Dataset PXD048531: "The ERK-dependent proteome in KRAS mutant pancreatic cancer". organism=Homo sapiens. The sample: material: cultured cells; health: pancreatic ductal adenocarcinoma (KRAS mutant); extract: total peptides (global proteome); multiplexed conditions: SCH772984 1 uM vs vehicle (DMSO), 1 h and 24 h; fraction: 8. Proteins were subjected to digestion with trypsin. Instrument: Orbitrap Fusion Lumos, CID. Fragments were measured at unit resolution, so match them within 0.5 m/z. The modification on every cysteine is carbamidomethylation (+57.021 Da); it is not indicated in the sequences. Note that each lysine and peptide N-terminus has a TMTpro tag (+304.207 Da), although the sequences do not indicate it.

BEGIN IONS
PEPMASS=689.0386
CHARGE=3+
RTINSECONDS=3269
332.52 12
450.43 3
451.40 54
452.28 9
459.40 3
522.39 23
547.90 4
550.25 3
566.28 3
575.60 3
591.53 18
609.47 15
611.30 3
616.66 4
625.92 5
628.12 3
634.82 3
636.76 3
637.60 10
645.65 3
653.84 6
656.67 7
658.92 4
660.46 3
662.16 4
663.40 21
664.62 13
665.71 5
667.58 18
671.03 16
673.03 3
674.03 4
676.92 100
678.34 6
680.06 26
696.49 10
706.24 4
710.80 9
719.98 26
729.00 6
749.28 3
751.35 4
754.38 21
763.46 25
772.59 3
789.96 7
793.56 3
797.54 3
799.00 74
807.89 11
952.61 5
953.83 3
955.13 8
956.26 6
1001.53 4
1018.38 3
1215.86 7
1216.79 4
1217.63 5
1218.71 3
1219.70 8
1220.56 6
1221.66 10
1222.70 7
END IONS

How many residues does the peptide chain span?
Number of residues: 14.

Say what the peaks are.
451.40 y1; 522.39 y2; 609.47 y3; 696.49 y4; 797.54 y5; 547.90 b7 2+; 591.53 b8 2+; 729.00 b11 2+; 772.59 b12 2+; 625.92 b9-H2O 2+; 719.98 b11-H2O 2+; 763.46 b12-H2O 2+; 807.89 b13 2+ or y13 2+

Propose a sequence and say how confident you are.
FEGLSQQSSTSSAK
ID confidence: near certain, 99%
Lower-ranked matches: none close

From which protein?
Arf-GAP with SH3 domain, ANK repeat and PH domain-containing protein 1 (ASAP1, Q9ULH1), residues 873 to 886.

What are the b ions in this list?
b7, b8, b11 and b12.